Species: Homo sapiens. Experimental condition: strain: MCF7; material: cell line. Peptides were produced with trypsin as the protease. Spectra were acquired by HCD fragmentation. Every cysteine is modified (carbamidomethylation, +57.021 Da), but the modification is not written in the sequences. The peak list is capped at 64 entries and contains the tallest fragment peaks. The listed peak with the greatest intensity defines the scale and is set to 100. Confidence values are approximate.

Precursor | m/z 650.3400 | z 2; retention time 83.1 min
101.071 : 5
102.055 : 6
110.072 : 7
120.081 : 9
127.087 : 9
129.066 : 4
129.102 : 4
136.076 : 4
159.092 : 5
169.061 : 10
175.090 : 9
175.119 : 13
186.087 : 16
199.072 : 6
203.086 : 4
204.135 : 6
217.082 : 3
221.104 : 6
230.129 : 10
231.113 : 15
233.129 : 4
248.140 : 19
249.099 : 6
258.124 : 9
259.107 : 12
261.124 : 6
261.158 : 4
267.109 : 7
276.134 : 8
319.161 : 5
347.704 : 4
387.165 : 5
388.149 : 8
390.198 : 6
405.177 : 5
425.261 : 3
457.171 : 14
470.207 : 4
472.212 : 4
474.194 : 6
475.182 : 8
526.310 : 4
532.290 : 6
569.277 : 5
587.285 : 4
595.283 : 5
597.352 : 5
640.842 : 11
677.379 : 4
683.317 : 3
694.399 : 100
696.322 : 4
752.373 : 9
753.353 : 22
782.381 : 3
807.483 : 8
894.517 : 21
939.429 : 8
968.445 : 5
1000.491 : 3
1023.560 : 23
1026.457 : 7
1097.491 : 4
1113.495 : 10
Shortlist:
1. QFESLPATHIR picked at isotope +1, probability 0.90
Modified residues: none; Chemical formula: C58H91N17O17; Matched intensity: 56%; Backbone bonds with an ion: 8 of 10; From protein: Metastasis-associated protein MTA2 (MTA2, O94776); Residues: 93-103; Organism: Homo sapiens; Order taken from the database: Q1-F2, H9-I10
Matched peaks:
y(6): 694.399
y(9): 1023.560
y(8): 894.517
a(2): 248.140
y(1): 175.119
b(2)-17: 259.107
p-18^2+: 640.842
b(2)-18: 258.124
Imm-F: 120.081
b(2): 276.134
b(4)-17: 475.182
y(7): 807.483
b(3)-17: 388.149
Imm-H: 110.072
Imm-E: 102.055
b(4)-18: 474.194
internal ES-18: 199.072
b(3)-18: 387.165
a(1): 101.071
y(5): 597.352
b(3): 405.177
y(6)^2+: 347.704
y(6)-17: 677.379
b(5)-18: 587.285
y(4): 526.310
internal ES: 217.082
y(3): 425.261